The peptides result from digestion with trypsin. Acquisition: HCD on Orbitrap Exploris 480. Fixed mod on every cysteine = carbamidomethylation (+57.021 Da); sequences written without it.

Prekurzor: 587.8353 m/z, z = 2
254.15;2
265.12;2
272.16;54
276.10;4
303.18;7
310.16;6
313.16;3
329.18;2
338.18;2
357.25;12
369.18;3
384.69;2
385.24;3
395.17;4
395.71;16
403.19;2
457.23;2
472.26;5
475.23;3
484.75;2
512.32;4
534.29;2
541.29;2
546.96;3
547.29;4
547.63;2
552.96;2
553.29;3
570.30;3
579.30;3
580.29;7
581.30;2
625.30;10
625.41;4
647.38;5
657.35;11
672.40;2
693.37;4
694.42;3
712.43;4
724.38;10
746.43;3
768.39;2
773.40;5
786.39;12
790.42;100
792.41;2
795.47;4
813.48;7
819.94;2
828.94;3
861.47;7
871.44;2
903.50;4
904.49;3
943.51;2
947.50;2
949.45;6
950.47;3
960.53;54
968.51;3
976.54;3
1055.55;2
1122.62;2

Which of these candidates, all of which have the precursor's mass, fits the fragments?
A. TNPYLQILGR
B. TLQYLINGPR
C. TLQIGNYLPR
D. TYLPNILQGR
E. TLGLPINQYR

TLGLPINQYR, listed as E. Totals of matched b and y ions: 0 for A, 2 for B, 3 for C, 1 for D and 9 for E.

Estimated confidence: very strong, 99%
Fragment assignments:
254.15: b(3)-H2O
272.16: b(3)
338.18: y(2)
357.25: a(4)
385.24: b(4)
395.71: y(6)^2+
472.26: y(8)-NH3^2+
580.29: y(4)
693.37: y(5)
773.40: y(6)-NH3
790.42: y(6)
903.50: y(7)
943.51: y(8)-NH3
960.53: y(8)